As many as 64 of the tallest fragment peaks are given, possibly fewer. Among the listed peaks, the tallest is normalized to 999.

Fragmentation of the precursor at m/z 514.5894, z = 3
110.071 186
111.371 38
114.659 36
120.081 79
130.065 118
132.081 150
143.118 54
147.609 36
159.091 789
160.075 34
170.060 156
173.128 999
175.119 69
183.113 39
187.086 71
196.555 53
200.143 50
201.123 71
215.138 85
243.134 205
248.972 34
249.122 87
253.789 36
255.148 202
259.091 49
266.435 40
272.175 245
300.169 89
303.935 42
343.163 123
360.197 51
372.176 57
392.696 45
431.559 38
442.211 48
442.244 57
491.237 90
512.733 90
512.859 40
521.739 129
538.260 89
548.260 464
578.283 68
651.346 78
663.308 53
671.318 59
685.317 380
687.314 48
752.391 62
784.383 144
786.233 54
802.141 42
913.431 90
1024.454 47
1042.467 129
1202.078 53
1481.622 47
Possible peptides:
1. SLWLEEVHGMANR (0.99)
Monoisotopic mass: 1540.7456 Da
Precursor mass error: +0.5 ppm
Cleavages seen: 10 of 12
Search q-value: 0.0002
Source protein: Aspartate aminotransferase (GOT2, A0A671UCE4)
Measured neutral mass: 1540.746 Da
Annotation:
  110.07 immonium H
  159.09 immonium W
  173.13 a2
  175.12 y1
  183.11 b2-H2O
  201.12 b2
  215.14 int. LE-CO
  243.13 int. LE
  259.09 int. EE
  272.18 int. LW-CO
  300.17 int. LW
  343.16 y6²⁺
  360.20 y3
  372.18 int. LEE
  392.70 y7²⁺
  491.24 y4
  512.73 y9-H2O²⁺
  521.74 y9²⁺
  548.26 y5
  578.28 y10²⁺
  671.32 y11²⁺
  685.32 y6
  784.38 y7
  913.43 y8
  1024.45 y9-H2O
  1042.47 y9

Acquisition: Organism(s): Sparus aurata. Label-free shotgun proteomics of gilthead seabream liver to characterise the hepatic stress response. Three separate trials (overcrowding, repeated net handling with air exposure, and hypoxia) each compared a control group with a challenged group in triplicate tanks, with two fish sampled per tank. Conditions of this sample: material: liver; trial: net handling; time: 45 days. enzyme=trypsin. The instrument was Q Exactive.